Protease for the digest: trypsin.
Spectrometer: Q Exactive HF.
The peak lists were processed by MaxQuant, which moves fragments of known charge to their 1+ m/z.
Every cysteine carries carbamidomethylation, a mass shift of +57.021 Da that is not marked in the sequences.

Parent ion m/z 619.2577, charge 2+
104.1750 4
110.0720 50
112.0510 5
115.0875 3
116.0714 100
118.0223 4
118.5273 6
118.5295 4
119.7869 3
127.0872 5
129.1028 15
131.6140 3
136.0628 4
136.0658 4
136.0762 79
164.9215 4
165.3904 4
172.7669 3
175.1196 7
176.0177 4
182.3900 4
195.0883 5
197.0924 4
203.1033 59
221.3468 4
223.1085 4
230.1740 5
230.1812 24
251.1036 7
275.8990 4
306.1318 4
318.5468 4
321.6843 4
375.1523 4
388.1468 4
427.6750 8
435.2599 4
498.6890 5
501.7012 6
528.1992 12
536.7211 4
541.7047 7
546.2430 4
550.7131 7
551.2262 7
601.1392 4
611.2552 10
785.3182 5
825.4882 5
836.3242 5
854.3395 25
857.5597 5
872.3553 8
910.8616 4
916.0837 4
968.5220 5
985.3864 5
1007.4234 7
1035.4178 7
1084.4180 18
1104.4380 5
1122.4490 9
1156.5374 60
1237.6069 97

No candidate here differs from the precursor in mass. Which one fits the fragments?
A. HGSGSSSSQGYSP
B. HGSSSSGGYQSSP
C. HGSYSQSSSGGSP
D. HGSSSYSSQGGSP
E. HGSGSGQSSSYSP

(E)
Matches among the b and y ions: 6 for A, 5 for B, 5 for C, 5 for D and 9 for E.

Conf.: 99%
Peak labels: y_1 (116.0714) | imm Y (136.0762) | y_2 (203.1033) | imm H (110.0720) | b_10-H2O (854.3395) | b_7 (611.2552) | b_12 (1122.4490) | b_10 (872.3553) | b_10-H2O^2 (427.6750) | internal SY (251.1036) | b_11 (1035.4178) | a_11 (1007.4234) | b_12-H2O (1104.4380) | b_9 (785.3182) | b_2 (195.0883) | internal SY-CO (223.1085) | b_7^2 (306.1318)